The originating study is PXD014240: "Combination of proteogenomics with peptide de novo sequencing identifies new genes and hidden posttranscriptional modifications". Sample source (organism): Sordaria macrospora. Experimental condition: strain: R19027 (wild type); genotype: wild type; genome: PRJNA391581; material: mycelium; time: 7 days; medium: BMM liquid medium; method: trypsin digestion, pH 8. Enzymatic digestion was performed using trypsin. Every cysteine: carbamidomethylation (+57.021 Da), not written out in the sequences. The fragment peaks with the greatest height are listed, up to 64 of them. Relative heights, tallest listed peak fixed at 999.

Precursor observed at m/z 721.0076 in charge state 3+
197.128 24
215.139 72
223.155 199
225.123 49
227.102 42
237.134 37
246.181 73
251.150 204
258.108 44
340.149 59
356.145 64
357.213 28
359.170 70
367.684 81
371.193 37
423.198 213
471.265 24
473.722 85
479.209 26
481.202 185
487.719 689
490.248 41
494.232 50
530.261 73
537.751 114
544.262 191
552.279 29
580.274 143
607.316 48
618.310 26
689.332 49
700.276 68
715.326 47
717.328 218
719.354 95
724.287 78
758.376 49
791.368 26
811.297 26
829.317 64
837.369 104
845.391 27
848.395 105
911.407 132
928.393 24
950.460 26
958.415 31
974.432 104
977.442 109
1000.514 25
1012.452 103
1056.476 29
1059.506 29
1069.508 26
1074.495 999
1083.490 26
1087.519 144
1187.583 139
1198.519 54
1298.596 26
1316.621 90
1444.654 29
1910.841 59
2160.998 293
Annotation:
y2 +VK 246.181
y4 +DE 490.248
y5 +Q 618.310
y6 +T 719.354
y7 +E 848.395
y8 +E 977.442
y9 +P 1074.495
y9++ 537.751
y10 +L 1187.583
y11 +E 1316.621
y13++ +HQ 791.368
y16 +DDV 1910.841
b2 +HI 251.150
b4 +DD 481.202
b5 +V 580.274
b6 +H 717.328
b6++ 359.170
b7 +Q 845.391
b7++ 423.198
b8 +E 974.432
b8++ 487.719
b9 +L 1087.519
b9++ 544.262
b16++ 958.415
y3-H2O 357.213
y9-H2O 1056.476
y11-H2O 1298.596
b8-NH3++ 479.209
b9-H2O 1069.508
a2 223.155
a5 552.279
a6 689.332
prec-NH3+++ 715.326
prec 2160.998
int PE 227.102
int VH 237.134
int QE 258.108
int PEE 356.145
int QEL 371.193
int VHQE 494.232
int PEETQD 700.276
Hits:
1. HIDDVHQELPEETQDEVK: 99%
Formula: C91H141N25O36; Monoisotopic mass: 2159.9971 Da; Precursor mass error: +1.8 ppm; Share of listed intensity explained: 80%; Backbone bonds with an ion: 13 of 17; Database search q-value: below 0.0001; From protein: FYVE-type domain-containing protein (SMACR_07290, A0A8S8ZI45)